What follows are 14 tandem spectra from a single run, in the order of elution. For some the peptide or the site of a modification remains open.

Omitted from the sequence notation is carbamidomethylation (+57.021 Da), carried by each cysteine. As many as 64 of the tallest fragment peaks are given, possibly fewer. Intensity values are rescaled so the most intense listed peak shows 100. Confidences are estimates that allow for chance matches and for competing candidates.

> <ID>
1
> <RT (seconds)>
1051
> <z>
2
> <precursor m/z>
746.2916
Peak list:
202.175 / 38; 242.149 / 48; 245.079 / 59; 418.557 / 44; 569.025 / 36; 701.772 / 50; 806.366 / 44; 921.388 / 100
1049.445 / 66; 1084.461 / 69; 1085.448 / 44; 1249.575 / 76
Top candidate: EDYYDDNDSVEK (fairly confident, 90%)
Assigned peaks:
245.079 b2
806.366 y7
921.388 y8
1084.461 y9

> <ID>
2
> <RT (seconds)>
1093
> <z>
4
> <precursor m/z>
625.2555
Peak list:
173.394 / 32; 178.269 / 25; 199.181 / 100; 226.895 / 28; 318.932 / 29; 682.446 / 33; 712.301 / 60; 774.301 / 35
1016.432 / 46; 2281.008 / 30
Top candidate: KEEDDDEDVDEAEEKEEEGMK (tentative, 60%)
Assigned peaks:
712.301 y12++

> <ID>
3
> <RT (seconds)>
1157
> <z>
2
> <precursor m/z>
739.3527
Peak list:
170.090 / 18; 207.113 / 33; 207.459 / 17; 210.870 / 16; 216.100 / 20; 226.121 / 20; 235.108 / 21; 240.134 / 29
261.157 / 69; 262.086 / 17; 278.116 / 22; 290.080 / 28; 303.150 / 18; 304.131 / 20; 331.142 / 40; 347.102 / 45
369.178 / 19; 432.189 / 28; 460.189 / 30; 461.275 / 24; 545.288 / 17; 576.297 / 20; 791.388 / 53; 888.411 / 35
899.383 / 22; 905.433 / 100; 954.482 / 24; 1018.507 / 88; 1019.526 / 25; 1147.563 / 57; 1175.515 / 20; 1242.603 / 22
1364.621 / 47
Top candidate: IGCELNTNDTVNK (confident, 99%)
Assigned peaks:
216.100 internal NT
261.157 y2
262.086 internal CE-CO
290.080 internal CE
303.150 a3
331.142 b3
347.102 internal GCE
432.189 a4
460.189 b4
461.275 y4
576.297 y5
791.388 y7
888.411 y8-NH3
905.433 y8
1018.507 y9
1147.563 y10
1364.621 y12

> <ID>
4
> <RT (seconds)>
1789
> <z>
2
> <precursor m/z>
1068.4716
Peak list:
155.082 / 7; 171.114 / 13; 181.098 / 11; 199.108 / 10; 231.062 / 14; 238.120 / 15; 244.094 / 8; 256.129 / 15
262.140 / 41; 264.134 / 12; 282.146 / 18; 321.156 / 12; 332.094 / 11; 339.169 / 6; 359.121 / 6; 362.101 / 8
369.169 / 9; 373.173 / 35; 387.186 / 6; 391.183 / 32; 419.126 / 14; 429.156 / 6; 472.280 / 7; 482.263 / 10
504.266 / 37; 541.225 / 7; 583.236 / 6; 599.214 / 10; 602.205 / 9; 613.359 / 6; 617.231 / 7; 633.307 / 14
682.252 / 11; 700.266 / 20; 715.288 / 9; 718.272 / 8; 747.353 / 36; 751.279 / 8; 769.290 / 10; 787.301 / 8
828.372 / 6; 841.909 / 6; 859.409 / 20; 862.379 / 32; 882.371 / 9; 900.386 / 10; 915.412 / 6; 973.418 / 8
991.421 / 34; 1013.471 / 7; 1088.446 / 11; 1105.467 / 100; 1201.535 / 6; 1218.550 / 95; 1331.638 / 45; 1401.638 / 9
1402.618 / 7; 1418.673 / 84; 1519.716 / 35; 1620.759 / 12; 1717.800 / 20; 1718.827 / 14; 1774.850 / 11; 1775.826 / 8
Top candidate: DDMGPTTSLLNEDNEIEDK (confident, 99%)
Assigned peaks:
155.082 internal GP
171.114 internal PT-CO
181.098 internal PT-H2O
199.108 internal PT
231.062 b2
238.120 internal GPT-H2O
244.094 internal NE
256.129 internal GPT
262.140 y2
359.121 internal NED
362.101 b3
373.173 y3-H2O
387.186 internal PTTS
391.183 y3
419.126 b4
504.266 y4
599.214 b6-H2O
613.359 internal PTTSLL
617.231 b6
633.307 y5
700.266 b7-H2O
718.272 b7
747.353 y6
787.301 b8-H2O
859.409 y15++
862.379 y7
900.386 b9-H2O
973.418 y8-H2O
991.421 y8
1013.471 b10-H2O
1088.446 y9-NH3
1105.467 y9
1201.535 y10-NH3
1218.550 y10
1331.638 y11
1401.638 y12-NH3
1418.673 y12
1519.716 y13
1620.759 y14
1717.800 y15
1774.850 y16

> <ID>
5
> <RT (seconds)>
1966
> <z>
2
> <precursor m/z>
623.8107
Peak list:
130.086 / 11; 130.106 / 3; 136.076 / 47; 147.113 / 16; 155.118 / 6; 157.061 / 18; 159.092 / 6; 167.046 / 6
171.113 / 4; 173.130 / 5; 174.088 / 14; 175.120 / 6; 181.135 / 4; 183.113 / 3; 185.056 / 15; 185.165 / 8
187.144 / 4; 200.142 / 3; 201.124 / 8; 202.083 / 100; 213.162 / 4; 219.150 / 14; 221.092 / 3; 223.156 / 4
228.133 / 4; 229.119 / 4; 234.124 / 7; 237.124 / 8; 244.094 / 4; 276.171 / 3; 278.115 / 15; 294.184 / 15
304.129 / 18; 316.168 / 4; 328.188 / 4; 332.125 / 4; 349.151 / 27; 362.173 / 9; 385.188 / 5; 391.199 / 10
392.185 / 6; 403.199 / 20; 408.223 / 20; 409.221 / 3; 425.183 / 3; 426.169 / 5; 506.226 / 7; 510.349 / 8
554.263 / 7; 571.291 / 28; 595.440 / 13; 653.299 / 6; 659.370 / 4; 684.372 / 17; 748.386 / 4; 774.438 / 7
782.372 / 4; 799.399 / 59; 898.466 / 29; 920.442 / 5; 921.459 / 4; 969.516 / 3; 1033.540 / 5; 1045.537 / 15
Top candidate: SNFVDIYNFK (confident, 99%)
Assigned peaks:
130.086 y1-NH3
136.076 imm(Y)
147.113 y1
174.088 a2
185.056 b2-NH3
201.124 internal DI-CO
202.083 b2
229.119 internal DI
276.171 y2-H2O
278.115 internal YN
294.184 y2
328.188 internal VDI
332.125 b3-NH3
349.151 b3
362.173 internal FVD
391.199 y3-NH3
392.185 internal DIY
408.223 y3
425.183 internal YNF
506.226 internal DIYN
554.263 y4-NH3
571.291 y4
684.372 y5
782.372 y6-NH3
799.399 y6
898.466 y7
1045.537 y8

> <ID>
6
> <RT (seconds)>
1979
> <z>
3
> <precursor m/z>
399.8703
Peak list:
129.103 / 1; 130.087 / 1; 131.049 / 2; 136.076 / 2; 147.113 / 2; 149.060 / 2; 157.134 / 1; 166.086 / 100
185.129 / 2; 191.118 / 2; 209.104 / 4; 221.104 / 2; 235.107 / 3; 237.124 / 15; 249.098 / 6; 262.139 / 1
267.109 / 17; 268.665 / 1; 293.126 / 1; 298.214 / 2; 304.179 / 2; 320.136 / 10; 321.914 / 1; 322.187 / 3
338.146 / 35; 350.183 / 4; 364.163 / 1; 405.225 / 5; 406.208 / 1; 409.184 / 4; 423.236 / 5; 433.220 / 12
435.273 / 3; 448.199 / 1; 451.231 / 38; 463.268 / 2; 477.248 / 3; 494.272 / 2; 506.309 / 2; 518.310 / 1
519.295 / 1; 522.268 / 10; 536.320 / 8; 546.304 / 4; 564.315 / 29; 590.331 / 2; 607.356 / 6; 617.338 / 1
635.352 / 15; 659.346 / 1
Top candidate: IDFYHFIDK (fairly confident, 90%)
Assigned peaks:
129.103 y1-H2O
130.087 y1-NH3
136.076 imm(Y)
147.113 y1
262.139 y2
659.346 y5

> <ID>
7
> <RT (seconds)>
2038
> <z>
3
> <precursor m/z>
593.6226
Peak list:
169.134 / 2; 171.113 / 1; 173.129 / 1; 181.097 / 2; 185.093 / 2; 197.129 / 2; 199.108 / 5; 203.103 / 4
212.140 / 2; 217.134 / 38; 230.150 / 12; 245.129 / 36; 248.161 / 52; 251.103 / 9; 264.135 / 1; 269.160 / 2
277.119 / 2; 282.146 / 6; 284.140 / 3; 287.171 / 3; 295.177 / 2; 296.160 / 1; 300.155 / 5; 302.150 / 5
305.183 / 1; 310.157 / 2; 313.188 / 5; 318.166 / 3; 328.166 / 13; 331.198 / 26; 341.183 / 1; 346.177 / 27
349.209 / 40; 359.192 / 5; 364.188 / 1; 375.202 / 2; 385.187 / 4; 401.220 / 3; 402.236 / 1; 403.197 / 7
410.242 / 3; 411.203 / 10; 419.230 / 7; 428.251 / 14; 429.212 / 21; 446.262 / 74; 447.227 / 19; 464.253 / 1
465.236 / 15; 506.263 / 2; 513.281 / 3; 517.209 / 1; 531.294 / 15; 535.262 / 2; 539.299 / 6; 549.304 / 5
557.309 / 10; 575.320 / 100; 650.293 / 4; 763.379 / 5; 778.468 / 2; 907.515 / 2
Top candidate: ICDQISDAILDSCLR (fairly confident, 90%)
Assigned peaks:
517.209 b4
535.262 y4
650.293 y5
763.379 y6

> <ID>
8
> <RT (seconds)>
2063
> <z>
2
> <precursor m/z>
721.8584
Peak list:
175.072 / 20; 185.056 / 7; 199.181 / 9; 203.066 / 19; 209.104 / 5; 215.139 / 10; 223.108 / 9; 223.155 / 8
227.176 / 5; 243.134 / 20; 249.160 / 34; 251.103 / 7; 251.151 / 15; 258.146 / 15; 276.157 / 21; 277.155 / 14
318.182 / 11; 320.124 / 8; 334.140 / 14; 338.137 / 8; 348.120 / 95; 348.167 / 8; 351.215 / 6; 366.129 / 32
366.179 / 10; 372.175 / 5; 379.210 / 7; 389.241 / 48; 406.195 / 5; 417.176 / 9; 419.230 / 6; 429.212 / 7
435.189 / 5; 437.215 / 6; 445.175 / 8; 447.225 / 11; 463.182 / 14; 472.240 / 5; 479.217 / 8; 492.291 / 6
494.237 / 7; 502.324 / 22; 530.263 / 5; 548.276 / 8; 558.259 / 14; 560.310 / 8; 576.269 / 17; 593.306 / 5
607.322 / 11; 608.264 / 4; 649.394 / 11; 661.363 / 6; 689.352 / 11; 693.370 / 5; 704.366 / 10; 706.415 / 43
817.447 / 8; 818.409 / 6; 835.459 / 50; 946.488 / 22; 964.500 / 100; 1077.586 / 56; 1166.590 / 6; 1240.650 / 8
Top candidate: DSYLEEGFILEK (confident, 99%)
Assigned peaks:
175.072 a2
185.056 b2-H2O
199.181 internal IL-CO
203.066 b2
215.139 internal LE-CO
223.108 internal SY-CO
227.176 internal IL
243.134 internal LE
249.160 internal YL-CO
251.103 internal SY
258.146 y2-H2O
276.157 y2
277.155 internal YL
318.182 internal GFI
334.140 internal EGF
338.137 a3
348.120 b3-H2O
366.129 b3
372.175 internal LEE
389.241 y3
406.195 internal YLE
447.225 internal EGFI
463.182 internal EEGF
479.217 b4
502.324 y4
608.264 b5
649.394 y5
706.415 y6
817.447 y7-H2O
835.459 y7
946.488 y8-H2O
964.500 y8
1077.586 y9
1240.650 y10

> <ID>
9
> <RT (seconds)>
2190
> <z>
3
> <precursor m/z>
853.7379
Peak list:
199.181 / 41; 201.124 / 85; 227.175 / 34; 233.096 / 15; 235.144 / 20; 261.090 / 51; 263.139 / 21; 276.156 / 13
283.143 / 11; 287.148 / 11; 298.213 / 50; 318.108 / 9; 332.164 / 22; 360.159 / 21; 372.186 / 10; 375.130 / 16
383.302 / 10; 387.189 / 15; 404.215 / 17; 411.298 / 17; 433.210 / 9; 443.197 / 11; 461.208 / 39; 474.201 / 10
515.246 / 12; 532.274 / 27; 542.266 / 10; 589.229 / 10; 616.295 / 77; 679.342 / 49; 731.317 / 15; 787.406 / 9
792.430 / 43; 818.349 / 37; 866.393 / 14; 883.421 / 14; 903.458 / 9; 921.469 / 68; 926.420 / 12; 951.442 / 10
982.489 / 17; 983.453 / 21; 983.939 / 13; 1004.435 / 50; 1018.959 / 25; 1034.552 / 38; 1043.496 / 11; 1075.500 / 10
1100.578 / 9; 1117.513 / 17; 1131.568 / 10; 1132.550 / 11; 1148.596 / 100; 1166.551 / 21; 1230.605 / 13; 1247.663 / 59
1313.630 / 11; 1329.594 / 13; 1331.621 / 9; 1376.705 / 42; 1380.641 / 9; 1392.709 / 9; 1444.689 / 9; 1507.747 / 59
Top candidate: NKEPLDEGVMTDLLWSDPNEEK (fairly confident, 90%)
Assigned peaks:
276.156 y2
332.164 internal VMT
372.186 b3
387.189 y3-H2O
433.210 b8-H2O++
461.208 internal MTDL
616.295 y5
679.342 b6-H2O
731.317 y6
818.349 y7
866.393 b8-NH3
883.421 b8
982.489 b9
1004.435 y8
1117.513 y9
1230.605 y10
1329.594 b12

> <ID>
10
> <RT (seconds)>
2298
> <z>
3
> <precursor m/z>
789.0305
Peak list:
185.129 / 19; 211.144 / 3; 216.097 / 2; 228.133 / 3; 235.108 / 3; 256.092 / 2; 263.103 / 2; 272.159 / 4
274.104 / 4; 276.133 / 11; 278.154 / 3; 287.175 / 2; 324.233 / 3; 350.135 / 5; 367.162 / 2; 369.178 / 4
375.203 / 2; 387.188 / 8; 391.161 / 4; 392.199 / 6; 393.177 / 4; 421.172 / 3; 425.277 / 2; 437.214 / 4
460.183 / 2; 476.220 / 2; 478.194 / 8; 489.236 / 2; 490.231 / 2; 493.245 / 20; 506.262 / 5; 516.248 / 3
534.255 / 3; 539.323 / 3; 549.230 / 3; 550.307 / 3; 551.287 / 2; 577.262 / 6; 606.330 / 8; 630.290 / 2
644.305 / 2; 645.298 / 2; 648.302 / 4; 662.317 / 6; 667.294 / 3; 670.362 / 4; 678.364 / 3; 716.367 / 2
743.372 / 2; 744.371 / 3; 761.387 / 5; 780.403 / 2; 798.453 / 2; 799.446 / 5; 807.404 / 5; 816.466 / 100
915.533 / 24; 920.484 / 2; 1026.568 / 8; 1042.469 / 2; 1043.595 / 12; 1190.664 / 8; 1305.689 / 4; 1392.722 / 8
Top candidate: HADILQEINECDFLFEDEK (fairly confident, 90%)
Assigned peaks:
437.214 b4
550.307 b5
667.294 y5
678.364 b6
807.404 b7
920.484 b8
1042.469 y8

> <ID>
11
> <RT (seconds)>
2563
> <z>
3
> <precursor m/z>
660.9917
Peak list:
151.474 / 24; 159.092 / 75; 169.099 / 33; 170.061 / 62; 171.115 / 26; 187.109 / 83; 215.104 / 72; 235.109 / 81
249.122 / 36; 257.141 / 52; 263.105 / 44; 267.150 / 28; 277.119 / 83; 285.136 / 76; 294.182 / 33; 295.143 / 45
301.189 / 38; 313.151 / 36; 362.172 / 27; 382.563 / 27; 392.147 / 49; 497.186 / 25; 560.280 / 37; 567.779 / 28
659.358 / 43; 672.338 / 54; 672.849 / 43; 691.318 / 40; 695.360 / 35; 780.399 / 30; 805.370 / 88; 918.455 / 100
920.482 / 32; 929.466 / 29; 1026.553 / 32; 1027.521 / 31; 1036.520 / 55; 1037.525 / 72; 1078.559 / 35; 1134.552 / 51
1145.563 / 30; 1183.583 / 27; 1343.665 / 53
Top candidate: VDFEFPTNILNFEMHK (fairly confident, 90%)
Assigned peaks:
187.109 a2
215.104 b2
267.150 y2-NH3
313.151 internal PTN
362.172 b3
392.147 internal DFE
672.338 y11++
691.318 y5
805.370 y6
918.455 y7
1145.563 y9
1343.665 y11

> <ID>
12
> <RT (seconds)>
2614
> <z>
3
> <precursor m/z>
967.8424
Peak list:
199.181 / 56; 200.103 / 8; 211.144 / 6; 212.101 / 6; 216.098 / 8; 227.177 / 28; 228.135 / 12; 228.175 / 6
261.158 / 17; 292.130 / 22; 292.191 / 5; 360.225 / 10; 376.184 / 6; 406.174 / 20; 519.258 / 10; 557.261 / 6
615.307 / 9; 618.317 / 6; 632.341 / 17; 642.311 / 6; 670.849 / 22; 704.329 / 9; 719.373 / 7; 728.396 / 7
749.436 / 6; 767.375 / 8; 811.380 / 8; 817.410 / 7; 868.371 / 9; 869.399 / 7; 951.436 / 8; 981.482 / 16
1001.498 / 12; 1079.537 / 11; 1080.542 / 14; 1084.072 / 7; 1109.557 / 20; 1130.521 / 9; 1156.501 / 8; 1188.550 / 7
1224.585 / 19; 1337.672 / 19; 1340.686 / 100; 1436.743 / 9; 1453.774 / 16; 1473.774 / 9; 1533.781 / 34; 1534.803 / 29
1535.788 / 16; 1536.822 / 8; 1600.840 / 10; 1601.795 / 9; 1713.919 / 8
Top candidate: LIYQNIAQEDLFIPLEHDEFLVNK (fairly confident, 90%)
Assigned peaks:
199.181 a2
200.103 internal AQ
211.144 internal IP
227.177 b2
228.135 internal NI
261.158 y2
292.130 internal YQ
360.225 y3
406.174 internal YQN
519.258 internal IYQN
557.261 y9-NH3++
615.307 b5-NH3
632.341 b5
670.849 y11++
728.396 b6-NH3
1001.498 y8
1340.686 y11
1436.743 y12-NH3
1453.774 y12
1600.840 y13
1713.919 y14

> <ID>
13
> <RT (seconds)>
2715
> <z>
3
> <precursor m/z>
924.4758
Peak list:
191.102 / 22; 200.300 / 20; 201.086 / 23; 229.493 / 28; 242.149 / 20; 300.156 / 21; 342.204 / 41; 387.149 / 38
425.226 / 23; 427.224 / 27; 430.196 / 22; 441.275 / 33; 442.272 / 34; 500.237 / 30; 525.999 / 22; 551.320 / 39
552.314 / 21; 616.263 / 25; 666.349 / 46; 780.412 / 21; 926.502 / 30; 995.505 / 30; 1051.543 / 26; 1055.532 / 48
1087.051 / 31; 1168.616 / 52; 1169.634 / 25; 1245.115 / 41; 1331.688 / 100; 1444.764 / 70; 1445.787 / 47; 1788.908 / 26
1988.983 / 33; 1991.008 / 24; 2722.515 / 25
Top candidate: AVIGEEALSNDDILYLEFLDKFEK (fairly confident, 90%)
Assigned peaks:
201.086 internal EA
300.156 internal IGE
342.204 internal DIL
387.149 internal GEEA
430.196 internal LSND
551.320 y4
666.349 y5
926.502 y7
1051.543 y17++
1055.532 y8
1087.051 y18++
1168.616 y9
1331.688 y10
1444.764 y11
1988.983 y16

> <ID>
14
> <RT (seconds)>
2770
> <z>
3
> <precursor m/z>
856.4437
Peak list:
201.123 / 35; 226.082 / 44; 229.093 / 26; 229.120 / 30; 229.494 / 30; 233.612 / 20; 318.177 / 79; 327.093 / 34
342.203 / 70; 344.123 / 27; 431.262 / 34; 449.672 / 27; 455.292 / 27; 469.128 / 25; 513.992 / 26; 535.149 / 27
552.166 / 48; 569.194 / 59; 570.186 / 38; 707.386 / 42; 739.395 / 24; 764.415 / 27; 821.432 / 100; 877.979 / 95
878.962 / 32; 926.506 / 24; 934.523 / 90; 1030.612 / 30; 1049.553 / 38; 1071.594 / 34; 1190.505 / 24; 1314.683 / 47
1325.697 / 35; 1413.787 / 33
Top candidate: ENNNDILLDIVNEHIYNLIGNK (fairly confident, 90%)
Assigned peaks:
201.123 internal DI-CO
226.082 b2-H2O
229.093 internal NN
229.120 internal DI
318.177 y3
342.203 internal DIL
344.123 internal NND
431.262 y4
569.194 b5-H2O
570.186 b5-NH3
707.386 y12++
821.432 y14++
877.979 y15++
1071.594 y9
1314.683 y11

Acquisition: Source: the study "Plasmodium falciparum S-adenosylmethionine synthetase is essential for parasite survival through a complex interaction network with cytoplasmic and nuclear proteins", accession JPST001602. Recorded for this sample: organism: Plasmodium falciparum; strain: NF54; extract: streptavidin pull-down of biotinylated proteins; method: nanoLC-MS/MS Orbitrap Exploris 480 DDA positive mode. The digesting enzyme was trypsin. MS2 fragmentation method: HCD.